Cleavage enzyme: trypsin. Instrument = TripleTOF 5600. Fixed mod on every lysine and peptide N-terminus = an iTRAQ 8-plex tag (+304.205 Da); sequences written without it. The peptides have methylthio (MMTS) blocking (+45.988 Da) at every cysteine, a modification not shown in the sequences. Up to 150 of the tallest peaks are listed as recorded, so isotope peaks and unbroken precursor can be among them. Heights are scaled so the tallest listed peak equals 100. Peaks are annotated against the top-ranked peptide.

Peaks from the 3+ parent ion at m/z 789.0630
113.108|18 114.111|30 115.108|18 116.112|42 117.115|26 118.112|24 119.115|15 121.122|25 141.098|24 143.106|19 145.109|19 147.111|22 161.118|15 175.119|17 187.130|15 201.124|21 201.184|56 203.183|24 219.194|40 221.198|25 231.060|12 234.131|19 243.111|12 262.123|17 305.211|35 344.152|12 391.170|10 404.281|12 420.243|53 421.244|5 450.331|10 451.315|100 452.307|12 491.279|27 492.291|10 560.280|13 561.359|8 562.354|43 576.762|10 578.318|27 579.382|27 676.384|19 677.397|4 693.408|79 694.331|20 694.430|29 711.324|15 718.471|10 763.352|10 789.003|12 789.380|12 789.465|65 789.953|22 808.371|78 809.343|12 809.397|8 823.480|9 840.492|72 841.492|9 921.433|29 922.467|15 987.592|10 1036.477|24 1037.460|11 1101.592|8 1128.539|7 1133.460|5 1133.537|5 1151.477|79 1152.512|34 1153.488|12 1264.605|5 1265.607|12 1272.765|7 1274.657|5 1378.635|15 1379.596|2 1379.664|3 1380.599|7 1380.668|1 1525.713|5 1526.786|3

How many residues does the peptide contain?
15 residues long.

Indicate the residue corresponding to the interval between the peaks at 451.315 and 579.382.
A gap of 128.067 fits glutamine (Q), residue mass 128.059.

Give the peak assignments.
451.32: y1 +K | 579.38: y2 +Q | 693.41: y3 +N | 840.49: y4 +F | 1101.59: y6 +NF | 420.24: b1 +D | 491.28: b2 +A | 578.32: b3 +S | 808.37: b5 +DD | 921.43: b6 +L | 1036.48: b7 +D | 1264.61: b9 +DL | 1378.64: b10 +N | 1525.71: b11 +F | 562.35: y2-NH3 | 676.38: y3-NH3 | 823.48: y4-NH3 | 243.11: int(NQ) | 113.11: reporter ion | 114.11: reporter ion | 115.11: reporter ion | 116.11: reporter ion | 117.12: reporter ion | 118.11: reporter ion | 119.12: reporter ion | 121.12: reporter ion | 421.24: b1 13C | 841.49: y4 13C

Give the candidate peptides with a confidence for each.
DASDDLDDLNFFNQK
Est. probability: 99%

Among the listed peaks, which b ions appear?
b1, b2, b3, b5, b6, b7, b9, b10 and b11.